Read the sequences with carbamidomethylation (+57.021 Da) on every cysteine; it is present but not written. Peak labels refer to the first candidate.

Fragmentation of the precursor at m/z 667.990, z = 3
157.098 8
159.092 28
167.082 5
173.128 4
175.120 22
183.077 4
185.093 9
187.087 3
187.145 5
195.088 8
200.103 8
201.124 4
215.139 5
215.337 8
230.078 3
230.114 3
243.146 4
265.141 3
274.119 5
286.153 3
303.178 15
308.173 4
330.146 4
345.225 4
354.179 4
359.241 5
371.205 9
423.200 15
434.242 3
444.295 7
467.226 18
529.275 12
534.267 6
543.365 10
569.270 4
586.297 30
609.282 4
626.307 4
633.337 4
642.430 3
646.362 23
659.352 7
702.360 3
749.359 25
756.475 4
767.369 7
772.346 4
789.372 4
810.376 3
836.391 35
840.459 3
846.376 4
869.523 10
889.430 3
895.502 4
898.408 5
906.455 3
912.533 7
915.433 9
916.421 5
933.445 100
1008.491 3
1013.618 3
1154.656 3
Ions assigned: y1 +R = 175.120; y2 +Q = 303.178; y4 +PE = 529.275; y4^2 = 265.141; y5 +G = 586.297; y6 +Y = 749.359; y7 +S = 836.391; y8 +P = 933.445; y8^2 = 467.226; b2 +AQ = 200.103; b3 +K[+43.0058] = 371.205; b4 +Y = 534.267; b5 +V = 633.337; b7 +SW = 906.455; y2-NH3 = 286.153; y5-NH3 = 569.270; y8-H2O = 915.433; y8-NH3 = 916.421; b2-NH3 = 183.077; b3-NH3 = 354.179; b6-H2O = 702.360; b7-NH3 = 889.430; int PS-CO = 157.098; int PS-H2O = 167.082; int PS = 185.093; int SW = 274.119; int K[+43.0058]YV = 434.242; immonium W = 159.092
Rank 1: AQK[+43.0058]YVSWYPSYGPEQR (fairly confident, 90%)
Modifications: carbamylation on K3
Molecular formula: C92H128N24O27
Backbone bonds with an ion: 12 of 15
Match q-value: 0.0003
Neutral mass: 2000.948 Da
Residues the ladder does not order: A1-Q2, S6-W7, P13-E14

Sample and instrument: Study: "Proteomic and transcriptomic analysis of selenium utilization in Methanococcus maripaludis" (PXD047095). Sample origin: Methanococcus maripaludis. Recorded for this sample: strain: JJ (DSM 2067); genome: CP026606; material: cells; medium: McSe medium. Digestion enzyme: trypsin. Data were collected with HCD fragmentation on Q Exactive.